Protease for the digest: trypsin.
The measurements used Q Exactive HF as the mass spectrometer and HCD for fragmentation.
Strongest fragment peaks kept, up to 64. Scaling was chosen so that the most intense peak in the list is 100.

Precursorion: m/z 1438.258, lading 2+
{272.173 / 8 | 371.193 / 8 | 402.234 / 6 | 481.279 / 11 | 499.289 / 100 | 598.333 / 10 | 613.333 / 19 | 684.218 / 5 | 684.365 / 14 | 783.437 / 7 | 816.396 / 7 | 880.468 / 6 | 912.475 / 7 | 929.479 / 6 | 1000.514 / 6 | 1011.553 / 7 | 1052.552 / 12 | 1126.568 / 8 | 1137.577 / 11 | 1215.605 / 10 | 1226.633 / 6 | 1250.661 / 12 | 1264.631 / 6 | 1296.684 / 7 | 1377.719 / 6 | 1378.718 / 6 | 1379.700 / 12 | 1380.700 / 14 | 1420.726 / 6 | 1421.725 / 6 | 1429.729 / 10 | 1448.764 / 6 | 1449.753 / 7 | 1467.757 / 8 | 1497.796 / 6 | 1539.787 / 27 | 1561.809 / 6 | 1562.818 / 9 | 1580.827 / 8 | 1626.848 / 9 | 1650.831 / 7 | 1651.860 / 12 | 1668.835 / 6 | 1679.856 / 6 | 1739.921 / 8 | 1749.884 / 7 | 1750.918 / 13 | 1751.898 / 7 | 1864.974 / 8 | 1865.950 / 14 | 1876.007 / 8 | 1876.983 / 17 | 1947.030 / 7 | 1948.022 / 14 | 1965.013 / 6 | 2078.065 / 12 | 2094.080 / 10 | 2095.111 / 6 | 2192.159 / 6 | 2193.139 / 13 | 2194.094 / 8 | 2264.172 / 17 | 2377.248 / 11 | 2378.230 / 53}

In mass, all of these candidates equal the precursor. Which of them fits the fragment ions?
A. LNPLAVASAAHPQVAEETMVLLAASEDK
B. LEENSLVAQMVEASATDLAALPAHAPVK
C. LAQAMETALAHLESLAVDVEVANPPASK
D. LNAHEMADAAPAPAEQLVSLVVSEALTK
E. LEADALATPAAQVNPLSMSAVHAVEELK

Candidate C: LAQAMETALAHLESLAVDVEVANPPASK.

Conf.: very high, 99%
Annotated peaks: [(402.234, "y4"), (481.279, "y5-H2O"), (499.289, "y5"), (613.333, "y6"), (684.365, "y7"), (783.437, "y8"), (816.396, "b8"), (912.475, "y9"), (929.479, "b9"), (1000.514, "b10"), (1011.553, "y10"), (1126.568, "y11"), (1137.577, "b11"), (1250.661, "b12"), (1296.684, "y13"), (1379.700, "b13"), (1380.700, "b13 iso1"), (1429.729, "precursor-NH3++"), (1561.809, "b15-H2O"), (1562.818, "b15-NH3"), (1650.831, "b16"), (1864.974, "b18"), (1876.007, "y18"), (1947.030, "y19"), (1948.022, "y19 iso1"), (2192.159, "b21"), (2377.248, "b23")]